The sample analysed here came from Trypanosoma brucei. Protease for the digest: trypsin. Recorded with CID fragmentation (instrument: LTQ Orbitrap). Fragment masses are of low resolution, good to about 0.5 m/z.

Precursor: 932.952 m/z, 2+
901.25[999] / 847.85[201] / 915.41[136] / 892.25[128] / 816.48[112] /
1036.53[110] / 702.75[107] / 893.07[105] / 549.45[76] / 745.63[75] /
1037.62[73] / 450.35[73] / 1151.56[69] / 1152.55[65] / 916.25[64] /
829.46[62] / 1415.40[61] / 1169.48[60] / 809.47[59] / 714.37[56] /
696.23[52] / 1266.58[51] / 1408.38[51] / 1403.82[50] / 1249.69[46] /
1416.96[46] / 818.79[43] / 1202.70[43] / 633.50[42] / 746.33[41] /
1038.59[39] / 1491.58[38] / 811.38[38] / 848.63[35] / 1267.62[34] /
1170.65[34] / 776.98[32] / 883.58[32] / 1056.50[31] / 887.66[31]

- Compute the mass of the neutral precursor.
  Neutral mass: 1863.889 Da; formula: (m/z − 1.00728) × 2.

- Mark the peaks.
  450.35 -> y4; 549.45 -> y5; 702.75 -> y12^2; 714.37 -> b7; 809.47 -> y7; 811.38 -> b8-H2O; 829.46 -> b8; 847.85 -> y15^2; 915.41 -> a9; 1036.53 -> y9; 1037.62 -> y9 isotope; 1056.50 -> b10; 1169.48 -> b11; 1170.65 -> b11 isotope; 1249.69 -> y11-NH3; 1266.58 -> y11; 1267.62 -> y11 isotope; 1403.82 -> y12

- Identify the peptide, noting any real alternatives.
  #1 AVGFSHDDNLLM[Oxidation]VSTSR, probability 99%